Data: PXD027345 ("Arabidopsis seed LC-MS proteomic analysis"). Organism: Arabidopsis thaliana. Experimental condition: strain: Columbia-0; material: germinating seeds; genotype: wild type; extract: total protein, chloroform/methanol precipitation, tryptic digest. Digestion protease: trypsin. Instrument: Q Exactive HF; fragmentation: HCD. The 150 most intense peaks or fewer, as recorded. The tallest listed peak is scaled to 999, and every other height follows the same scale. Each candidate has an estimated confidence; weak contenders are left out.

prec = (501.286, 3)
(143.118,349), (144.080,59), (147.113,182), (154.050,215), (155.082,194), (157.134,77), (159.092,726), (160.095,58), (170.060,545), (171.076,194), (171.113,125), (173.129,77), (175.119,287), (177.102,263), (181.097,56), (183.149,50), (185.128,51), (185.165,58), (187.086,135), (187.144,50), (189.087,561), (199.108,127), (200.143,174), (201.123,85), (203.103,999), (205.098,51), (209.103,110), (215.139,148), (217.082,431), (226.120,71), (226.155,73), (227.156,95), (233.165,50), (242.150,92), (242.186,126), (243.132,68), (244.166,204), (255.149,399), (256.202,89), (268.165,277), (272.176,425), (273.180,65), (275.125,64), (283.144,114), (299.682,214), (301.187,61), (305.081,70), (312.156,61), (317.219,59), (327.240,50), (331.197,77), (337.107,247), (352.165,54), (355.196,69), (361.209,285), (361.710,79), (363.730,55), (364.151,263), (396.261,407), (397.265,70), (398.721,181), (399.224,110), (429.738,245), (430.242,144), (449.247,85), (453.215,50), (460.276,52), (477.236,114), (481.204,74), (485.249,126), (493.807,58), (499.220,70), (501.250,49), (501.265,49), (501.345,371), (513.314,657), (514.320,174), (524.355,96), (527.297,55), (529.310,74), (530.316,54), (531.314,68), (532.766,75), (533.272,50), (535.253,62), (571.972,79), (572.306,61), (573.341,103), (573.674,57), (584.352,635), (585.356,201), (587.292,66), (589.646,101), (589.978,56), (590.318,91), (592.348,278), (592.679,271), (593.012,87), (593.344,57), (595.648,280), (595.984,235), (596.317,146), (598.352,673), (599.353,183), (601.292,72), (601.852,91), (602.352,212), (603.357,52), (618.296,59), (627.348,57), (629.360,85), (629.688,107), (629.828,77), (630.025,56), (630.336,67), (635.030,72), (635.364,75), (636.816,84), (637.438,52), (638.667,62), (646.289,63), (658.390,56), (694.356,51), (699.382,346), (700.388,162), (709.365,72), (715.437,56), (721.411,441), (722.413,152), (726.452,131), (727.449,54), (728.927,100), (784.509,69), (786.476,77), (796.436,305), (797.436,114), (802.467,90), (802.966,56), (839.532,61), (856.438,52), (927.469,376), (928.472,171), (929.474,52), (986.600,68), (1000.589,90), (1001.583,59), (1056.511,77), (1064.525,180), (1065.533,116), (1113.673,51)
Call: WLSEFLKPGLKPS (confident, 99%)
Mods: none | Bonds covered: 8 of 12 | Cleavage: one end was not made by the enzyme | Order not fixed by the main ion series: S3-E4, P8-L10, P12-S13
Fragment matches: 203.103 y2 | 159.092 imm. W | 598.352 y6 | 272.176 a2 | 396.261 int(LKPG) | 268.165 int(PGL) | 364.151 int(SEF) | 299.682 y6^2+ | 599.353 y6 isotope | 726.452 y7 | 477.236 int(LSEF) | 242.150 y5-H2O^2+ | 601.852 y11^2+ | 331.197 y3 | 397.265 int(LKPG) isotope | 986.600 y9 | 273.180 a2 isotope | 839.532 y8 | 160.095 imm. W isotope | 493.807 y9^2+ | 658.390 y12^2+ | 363.730 y7^2+